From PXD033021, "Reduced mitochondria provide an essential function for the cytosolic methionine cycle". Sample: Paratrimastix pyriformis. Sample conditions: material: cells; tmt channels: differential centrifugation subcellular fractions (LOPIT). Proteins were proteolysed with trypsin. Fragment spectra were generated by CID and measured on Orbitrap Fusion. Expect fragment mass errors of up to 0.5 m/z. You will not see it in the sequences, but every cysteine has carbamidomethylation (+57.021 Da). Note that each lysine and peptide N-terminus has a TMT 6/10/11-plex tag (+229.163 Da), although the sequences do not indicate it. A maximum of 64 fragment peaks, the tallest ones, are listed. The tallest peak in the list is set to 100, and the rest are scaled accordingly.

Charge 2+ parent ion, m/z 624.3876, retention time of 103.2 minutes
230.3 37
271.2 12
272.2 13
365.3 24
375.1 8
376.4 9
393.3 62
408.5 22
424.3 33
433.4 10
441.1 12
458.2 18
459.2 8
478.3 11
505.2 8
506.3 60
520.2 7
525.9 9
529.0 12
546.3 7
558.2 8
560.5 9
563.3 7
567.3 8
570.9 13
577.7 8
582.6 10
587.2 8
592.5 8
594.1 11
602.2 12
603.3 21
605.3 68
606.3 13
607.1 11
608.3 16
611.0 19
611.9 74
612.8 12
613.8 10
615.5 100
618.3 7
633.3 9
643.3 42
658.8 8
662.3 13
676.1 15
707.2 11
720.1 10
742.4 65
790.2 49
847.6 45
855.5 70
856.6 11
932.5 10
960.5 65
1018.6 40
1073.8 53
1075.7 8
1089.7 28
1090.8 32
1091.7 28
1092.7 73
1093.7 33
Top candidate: YLVGQGLLR (confidence 0.99)
Error: +0.5 ppm
Backbone bonds with an ion: 8 of 8
Precursor neutral mass: 1246.761 Da
Order not fixed by the main ion series: none
Peak assignments:
230.3 37 unassigned
271.2 12 y2-17
272.2 13 unassigned
365.3 24 a1
375.1 8 unassigned
376.4 9 unassigned
393.3 62 b1
408.5 22 unassigned
424.3 33 unassigned
433.4 10 unassigned
441.1 12 unassigned
458.2 18 y4
459.2 8 y4 13C
478.3 11 a2
505.2 8 unassigned
506.3 60 b2
520.2 7 unassigned
525.9 9 unassigned
529.0 12 unassigned
546.3 7 unassigned
558.2 8 unassigned
560.5 9 unassigned
563.3 7 unassigned
567.3 8 unassigned
570.9 13 unassigned
577.7 8 unassigned
582.6 10 unassigned
587.2 8 b3-18
592.5 8 unassigned
594.1 11 unassigned
602.2 12 unassigned
603.3 21 unassigned
605.3 68 b3
606.3 13 b3 13C
607.1 11 unassigned
608.3 16 unassigned
611.0 19 unassigned
611.9 74 unassigned
612.8 12 unassigned
613.8 10 unassigned
615.5 100 parent-18^2+
618.3 7 unassigned
633.3 9 unassigned
643.3 42 y6
658.8 8 unassigned
662.3 13 b4
676.1 15 unassigned
707.2 11 unassigned
720.1 10 unassigned
742.4 65 y7
790.2 49 b5
847.6 45 b6
855.5 70 y8
856.6 11 y8 13C
932.5 10 unassigned
960.5 65 b7
1018.6 40 unassigned
1073.8 53 b8
1075.7 8 unassigned
1089.7 28 unassigned
1090.8 32 unassigned
1091.7 28 unassigned
1092.7 73 unassigned
1093.7 33 unassigned